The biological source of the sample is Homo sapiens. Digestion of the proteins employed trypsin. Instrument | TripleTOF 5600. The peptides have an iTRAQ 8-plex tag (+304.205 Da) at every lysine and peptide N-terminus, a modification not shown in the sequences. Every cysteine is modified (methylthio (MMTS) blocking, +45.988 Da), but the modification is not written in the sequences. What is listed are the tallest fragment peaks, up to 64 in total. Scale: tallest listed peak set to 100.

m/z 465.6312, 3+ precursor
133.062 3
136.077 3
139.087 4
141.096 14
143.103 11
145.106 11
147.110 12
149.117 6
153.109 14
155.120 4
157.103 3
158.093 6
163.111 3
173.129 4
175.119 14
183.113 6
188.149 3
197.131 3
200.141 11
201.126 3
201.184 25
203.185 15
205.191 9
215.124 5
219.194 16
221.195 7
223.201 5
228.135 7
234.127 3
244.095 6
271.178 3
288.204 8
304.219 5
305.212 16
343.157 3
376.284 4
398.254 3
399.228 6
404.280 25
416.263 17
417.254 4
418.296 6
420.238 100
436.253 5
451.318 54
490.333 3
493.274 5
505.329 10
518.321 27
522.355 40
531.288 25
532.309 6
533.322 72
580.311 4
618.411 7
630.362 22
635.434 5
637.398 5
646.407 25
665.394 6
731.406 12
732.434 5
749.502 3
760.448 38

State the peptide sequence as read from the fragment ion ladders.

Precursor m/z 465.6312 at 3+ works out to 1393.872 Da neutral mass.

In the y series, reading runs from the C-terminus and begins at water plus a proton (19.018):
y1 451.318: +432.300 = K(+304.21)
y2 522.355: +71.037 = A
y3 635.434: +113.079 = L/I
From the end of the y ladder to the whole peptide (MH+): 759.45 = a gap (residues unknown)

For the b series, read from the N-terminus and start from a proton (1.007):
b1 420.238: +419.231 = D with the terminal +304.21
b2 533.322: +113.084 = L/I
b3 646.407: +113.085 = L/I
b4 760.448: +114.041 = N
From the last b ion up to MH+ less water: 616.42 = a gap (residues unknown)

Peptide match DLINLAK; calc. mass 1393.875 Da. Telling L from I takes more than these masses.

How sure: 0.98
Annotated peaks: 451.318 -> y1, 522.355 -> y2, 635.434 -> y3, 420.238 -> b1, 533.322 -> b2, 646.407 -> b3, 760.448 -> b4, 505.329 -> a2, 618.411 -> a3, 228.135 -> int(IN), 305.212 -> whole tag
Further peaks fit a co-eluting peptide: VNFTVDQIR [z=3] - 175.119 -> y1, 288.204 -> y2, 416.263 -> y3, 518.321 -> b2, 531.288 -> y4, 665.394 -> b3, 731.406 -> y6